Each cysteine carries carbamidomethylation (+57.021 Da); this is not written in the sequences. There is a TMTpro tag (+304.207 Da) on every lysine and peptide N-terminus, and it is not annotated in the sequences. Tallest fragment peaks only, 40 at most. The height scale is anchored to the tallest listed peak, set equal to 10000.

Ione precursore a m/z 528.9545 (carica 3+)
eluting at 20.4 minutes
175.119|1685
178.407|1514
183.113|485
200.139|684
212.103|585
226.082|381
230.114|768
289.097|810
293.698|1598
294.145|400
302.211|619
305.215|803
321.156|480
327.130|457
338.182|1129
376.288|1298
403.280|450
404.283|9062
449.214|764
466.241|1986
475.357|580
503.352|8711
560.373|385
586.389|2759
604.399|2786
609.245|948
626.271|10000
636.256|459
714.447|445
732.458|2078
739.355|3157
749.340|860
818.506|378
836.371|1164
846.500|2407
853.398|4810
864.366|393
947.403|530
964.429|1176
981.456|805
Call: VVTQNICQYR (near certain, 99%)
Formula: C62[13C]7H114N18[15N]2O20S
Theoretical neutral mass: 1583.8415 Da
Error: +0.1 ppm
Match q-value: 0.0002
Organism: Homo sapiens
Order taken from the database: none
Explained peaks:
175.119,y1
338.182,y2
466.241,y3
626.271,y4
739.355,y5
853.398,y6
981.456,y7
404.283,b1
503.352,b2
604.399,b3
732.458,b4
846.500,b5
321.156,y2-NH3
449.214,y3-NH3
609.245,y4-NH3
836.371,y6-NH3
964.429,y7-NH3
586.389,b3-H2O
714.447,b4-H2O
376.288,a1
475.357,a2
818.506,a5
212.103,int(TQ-H2O)
230.114,int(TQ)
289.097,int(CQ)
305.215,tag ion

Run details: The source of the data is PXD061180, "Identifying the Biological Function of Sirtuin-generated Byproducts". Origin (species): Homo sapiens. Proteins were cut into peptides with trypsin. Spectra were acquired by HCD fragmentation; the instrument was Orbitrap Fusion Lumos.